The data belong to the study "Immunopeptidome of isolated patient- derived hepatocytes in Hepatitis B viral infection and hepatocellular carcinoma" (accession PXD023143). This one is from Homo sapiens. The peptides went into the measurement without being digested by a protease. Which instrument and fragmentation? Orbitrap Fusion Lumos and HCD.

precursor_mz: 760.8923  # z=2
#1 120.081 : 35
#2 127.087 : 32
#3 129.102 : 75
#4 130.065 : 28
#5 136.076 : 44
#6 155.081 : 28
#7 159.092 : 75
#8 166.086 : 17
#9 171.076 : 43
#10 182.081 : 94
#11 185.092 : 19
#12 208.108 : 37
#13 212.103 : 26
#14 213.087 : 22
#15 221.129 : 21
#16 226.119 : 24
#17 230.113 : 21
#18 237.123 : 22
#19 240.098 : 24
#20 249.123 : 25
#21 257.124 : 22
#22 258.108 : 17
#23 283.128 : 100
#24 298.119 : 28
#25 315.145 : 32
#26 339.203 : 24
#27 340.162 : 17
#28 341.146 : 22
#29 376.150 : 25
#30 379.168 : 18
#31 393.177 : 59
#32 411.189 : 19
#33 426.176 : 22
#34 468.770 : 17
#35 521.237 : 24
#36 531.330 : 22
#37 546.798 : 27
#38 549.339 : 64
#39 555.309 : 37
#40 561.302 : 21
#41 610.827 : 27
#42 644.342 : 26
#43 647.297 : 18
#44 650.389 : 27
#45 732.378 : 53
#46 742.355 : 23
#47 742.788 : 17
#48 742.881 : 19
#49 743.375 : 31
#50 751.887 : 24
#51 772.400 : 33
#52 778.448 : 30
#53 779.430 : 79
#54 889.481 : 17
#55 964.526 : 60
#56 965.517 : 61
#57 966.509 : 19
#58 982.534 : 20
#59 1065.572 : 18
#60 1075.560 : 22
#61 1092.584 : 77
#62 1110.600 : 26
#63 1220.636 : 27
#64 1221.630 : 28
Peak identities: 182.081 -> y1, 283.128 -> y2, 411.189 -> y3, 226.119 -> b2, 339.203 -> b3, 982.534 -> b8, 1110.600 -> b9, 393.177 -> y3-H2O, 521.237 -> y4-H2O, 208.108 -> b2-H2O, 549.339 -> b5-NH3, 650.389 -> b6-NH3, 778.448 -> b7-H2O, 779.430 -> b7-NH3, 964.526 -> b8-H2O, 965.517 -> b8-NH3, 1092.584 -> b9-H2O, 546.798 -> b9-H2O++, 1220.636 -> b10-H2O, 1221.630 -> b10-NH3, 610.827 -> b10-H2O++, 751.887 -> precursor-H2O++, 212.103 -> int. QT-H2O, 230.113 -> int. QT, 257.124 -> int. QQ, 315.145 -> int. WQ, 136.076 -> Y immonium, 159.092 -> W immonium
Hits:
- QPIKVTEWQQTY | firm, 99%
Monoisotopic mass: 1519.7671 Da
Error: +1.9 ppm
Explained intensity: 56%
Cleavages seen: 6 of 11
Precursor neutral mass: 1519.770 Da
Residues the ladder does not order: Q1-P2, K4-W8